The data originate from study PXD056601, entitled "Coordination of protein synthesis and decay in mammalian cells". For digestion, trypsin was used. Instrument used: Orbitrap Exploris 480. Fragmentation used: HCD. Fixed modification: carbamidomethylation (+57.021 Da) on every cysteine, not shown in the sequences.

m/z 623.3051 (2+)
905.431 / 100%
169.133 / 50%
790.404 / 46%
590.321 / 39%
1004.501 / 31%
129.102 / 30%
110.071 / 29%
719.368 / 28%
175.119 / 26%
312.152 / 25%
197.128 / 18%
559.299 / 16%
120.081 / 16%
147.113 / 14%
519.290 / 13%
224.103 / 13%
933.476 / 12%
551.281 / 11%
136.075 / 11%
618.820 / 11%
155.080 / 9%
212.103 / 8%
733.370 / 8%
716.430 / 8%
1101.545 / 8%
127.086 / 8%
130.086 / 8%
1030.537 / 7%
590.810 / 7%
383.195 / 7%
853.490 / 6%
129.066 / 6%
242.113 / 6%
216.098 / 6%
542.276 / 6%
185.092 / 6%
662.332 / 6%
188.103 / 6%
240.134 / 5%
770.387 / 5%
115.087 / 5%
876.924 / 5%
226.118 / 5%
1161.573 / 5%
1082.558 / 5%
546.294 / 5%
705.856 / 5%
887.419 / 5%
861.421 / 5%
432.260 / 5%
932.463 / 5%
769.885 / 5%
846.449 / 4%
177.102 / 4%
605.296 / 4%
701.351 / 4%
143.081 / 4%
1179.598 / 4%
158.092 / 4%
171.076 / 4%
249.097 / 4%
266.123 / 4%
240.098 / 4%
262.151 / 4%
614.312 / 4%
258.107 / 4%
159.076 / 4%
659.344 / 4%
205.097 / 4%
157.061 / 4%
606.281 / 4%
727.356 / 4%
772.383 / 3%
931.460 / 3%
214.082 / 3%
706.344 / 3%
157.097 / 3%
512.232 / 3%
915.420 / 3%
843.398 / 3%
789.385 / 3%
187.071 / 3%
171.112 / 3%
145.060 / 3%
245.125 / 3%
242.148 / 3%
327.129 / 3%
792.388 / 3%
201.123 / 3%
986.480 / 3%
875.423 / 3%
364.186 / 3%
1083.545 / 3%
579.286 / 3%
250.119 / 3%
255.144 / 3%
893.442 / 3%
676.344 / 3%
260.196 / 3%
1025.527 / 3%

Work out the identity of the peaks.
y1 +R 175.119
y2 +S 262.151
y4 +GL 432.260
y5 +S 519.290
y6 +A 590.321
y7 +E 719.368
y8 +A 790.404
y9 +D 905.431
y10 +V 1004.501
y11 +P 1101.545
y11++ 551.281
b2 +GS 145.060
b3 +P 242.113
y1-NH3 158.092
y2-NH3 245.125
y7-H2O 701.351
y9-H2O 887.419
y10-H2O 986.480
y11-H2O 1083.545
y11-H2O++ 542.276
b3-H2O 224.103
internal SP-CO 157.097
internal AS 159.076
internal PV-CO 169.133
internal GL 171.112
internal SP 185.092
internal DA 187.071
internal PV 197.128
internal LS 201.123
internal ASG 216.098
internal PVD 312.152
internal PVDA 383.195
internal PVDAE 512.232

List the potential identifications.
GSPVDAEASGLSR
Posterior probability: 0.99

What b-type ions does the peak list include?
b2 and b3.

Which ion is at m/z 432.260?
Peak at m/z 432.260, assigned y4: the last 4 residues (GLSR), charge 1+.

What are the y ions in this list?
y1, y2, y4, y5, y6, y7, y8, y9, y10 and y11.